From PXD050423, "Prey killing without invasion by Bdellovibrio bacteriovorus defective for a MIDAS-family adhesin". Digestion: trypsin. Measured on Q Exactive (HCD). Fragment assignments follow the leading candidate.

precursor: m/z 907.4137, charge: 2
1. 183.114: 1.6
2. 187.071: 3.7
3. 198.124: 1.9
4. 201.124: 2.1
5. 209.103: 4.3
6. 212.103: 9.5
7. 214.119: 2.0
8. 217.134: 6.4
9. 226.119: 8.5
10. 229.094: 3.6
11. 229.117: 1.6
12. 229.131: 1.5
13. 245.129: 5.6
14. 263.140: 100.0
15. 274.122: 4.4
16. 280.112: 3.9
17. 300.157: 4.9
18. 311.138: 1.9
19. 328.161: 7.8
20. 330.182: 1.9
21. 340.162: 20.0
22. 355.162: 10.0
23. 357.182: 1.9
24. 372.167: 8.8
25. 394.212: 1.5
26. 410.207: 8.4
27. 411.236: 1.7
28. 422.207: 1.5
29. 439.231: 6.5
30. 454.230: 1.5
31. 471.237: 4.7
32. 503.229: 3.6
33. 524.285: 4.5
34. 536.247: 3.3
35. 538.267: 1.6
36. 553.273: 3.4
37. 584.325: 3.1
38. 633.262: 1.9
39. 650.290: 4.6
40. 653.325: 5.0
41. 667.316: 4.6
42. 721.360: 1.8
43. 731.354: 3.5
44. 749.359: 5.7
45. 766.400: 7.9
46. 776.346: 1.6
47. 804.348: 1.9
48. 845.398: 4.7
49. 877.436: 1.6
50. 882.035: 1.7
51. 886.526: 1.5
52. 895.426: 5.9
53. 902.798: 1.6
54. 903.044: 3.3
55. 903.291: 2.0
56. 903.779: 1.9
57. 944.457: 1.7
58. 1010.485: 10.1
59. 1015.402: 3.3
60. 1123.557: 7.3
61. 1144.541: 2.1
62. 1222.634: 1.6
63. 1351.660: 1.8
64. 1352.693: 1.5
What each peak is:
- y2, 263.140
- y3, 410.207
- y8, 1010.485
- y11, 1351.660
- b7, 804.348
- y2-H2O, 245.129
- b9-NH3, 1015.402
- int(VNN), 328.161
- int(PNQ), 340.162
- int(PNQV), 439.231
- int(YPNQ), 503.229
- int(PNQVN), 553.273
- int(PNQVNN), 667.316
Interpretation: SDYPNQVNNVLC[Carbamidomethyl]FPF
ID confidence: low, 55%
Precursor neutral mass: 1812.813 Da